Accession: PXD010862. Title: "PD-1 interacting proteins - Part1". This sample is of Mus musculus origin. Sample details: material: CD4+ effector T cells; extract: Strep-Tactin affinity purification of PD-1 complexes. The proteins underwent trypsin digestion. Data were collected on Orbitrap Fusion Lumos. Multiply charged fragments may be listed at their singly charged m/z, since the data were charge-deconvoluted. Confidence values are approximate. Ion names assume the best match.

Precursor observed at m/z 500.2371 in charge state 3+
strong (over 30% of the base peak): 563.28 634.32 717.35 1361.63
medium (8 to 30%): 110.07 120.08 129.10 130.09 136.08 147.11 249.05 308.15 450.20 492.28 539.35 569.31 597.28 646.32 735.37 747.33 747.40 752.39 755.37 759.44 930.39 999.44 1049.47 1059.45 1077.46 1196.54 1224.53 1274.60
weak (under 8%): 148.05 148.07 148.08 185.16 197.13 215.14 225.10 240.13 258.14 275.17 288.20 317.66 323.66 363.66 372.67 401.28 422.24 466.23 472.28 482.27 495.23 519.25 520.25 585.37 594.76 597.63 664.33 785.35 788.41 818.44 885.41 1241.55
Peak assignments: 110.07: immonium H | 120.08: immonium F | 129.10: y1-18 | 130.09: y1-17 | 147.11: y1 | 225.10: b2 | 258.14: y2-17 | 275.17: y2 | 308.15: b5^2 | 363.66: b6-18^2 | 372.67: b6^2 | 422.24: y3 | 569.31: y4 | 597.28: b5-18 | 755.37: y6 | 930.39: b8 | 999.44: y8 | 1049.47: a9 | 1059.45: b9-18 | 1077.46: b9 | 1196.54: a10 | 1224.53: b10 | 1274.60: y10 | 1361.63: y11
What it could be: {"HSFKDEGEFFQK": "99%"}
Theoretical neutral mass: 1497.6888 Da
Source protein: Guanylate-binding protein 5 (Gbp5, Q8CFB4)
Position in protein: 370-381
Organism: Mus musculus
Residues whose order the peaks leave open: F3-K4, G7-E8